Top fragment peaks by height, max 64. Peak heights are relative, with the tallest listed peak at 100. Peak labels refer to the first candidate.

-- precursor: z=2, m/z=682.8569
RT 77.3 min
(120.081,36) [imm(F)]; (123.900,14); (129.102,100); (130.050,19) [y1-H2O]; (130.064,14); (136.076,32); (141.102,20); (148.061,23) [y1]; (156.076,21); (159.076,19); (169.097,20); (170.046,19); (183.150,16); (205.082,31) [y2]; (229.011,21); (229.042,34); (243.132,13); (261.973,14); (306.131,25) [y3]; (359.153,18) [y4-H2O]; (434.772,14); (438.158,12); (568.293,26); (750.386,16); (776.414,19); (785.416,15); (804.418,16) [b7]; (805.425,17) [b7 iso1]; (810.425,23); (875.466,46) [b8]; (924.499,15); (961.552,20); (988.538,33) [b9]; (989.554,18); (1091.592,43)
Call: KTVDNFVALATGE (firm)
PTMs: none
Share of listed intensity explained: 31%
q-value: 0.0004
Residues whose order the peaks leave open: K1-V7

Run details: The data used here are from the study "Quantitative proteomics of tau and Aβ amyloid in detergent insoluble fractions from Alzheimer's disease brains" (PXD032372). The analysed material came from Homo sapiens. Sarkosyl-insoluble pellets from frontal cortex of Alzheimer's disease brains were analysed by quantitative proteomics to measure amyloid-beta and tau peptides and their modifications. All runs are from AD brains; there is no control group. Proteins were cut into peptides with Lys-N. Precursors were fragmented using HCD; instrument: Orbitrap Eclipse.